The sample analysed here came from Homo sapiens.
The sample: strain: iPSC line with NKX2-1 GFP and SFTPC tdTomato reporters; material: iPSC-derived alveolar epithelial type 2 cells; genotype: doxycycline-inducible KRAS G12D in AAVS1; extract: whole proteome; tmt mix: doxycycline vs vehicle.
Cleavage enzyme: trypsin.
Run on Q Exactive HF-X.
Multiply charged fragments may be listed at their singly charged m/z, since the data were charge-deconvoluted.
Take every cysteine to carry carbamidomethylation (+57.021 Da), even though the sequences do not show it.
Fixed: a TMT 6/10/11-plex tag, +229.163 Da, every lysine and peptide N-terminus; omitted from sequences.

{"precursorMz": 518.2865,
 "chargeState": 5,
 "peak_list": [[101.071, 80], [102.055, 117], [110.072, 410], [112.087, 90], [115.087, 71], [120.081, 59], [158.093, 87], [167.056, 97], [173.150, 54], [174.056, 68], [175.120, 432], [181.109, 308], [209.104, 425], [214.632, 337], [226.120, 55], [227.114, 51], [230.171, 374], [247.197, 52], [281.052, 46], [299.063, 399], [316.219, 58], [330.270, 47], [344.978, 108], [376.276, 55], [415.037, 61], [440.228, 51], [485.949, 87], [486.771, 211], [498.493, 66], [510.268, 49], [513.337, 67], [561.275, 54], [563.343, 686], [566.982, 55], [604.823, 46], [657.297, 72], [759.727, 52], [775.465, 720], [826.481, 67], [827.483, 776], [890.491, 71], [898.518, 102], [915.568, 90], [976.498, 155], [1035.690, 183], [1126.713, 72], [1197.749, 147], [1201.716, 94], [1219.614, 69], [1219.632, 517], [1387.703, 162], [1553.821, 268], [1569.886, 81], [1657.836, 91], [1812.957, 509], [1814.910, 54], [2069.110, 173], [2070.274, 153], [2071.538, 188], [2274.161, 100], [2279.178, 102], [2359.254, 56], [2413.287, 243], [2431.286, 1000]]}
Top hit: AAEGKERPAAEEDGGKER
Estimated probability: 90%
Competing matches: -
Mods: only the fixed ones
Monoisotopic mass: 2586.3970 Da
Error: -0.4 ppm
Explained intensity: 27%
Bonds covered: 7 of 17
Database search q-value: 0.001
Neutral mass: 2586.396 Da
Residues the ladder does not order: A1-K5, E6-R7, P8-A9, A10-E11, G14-E17
Annotated peaks:
mz,ion
102.055,immonium E
112.087,immonium R-NH3
158.093,y_1-NH3
175.120,y_1
230.171,whole tag
510.268,y_7++
775.465,y_5
890.491,y_6
915.568,b_5
1219.614,y_9
1387.703,y_11
1812.957,b_13
2069.110,y_15-H2O
2413.287,b_17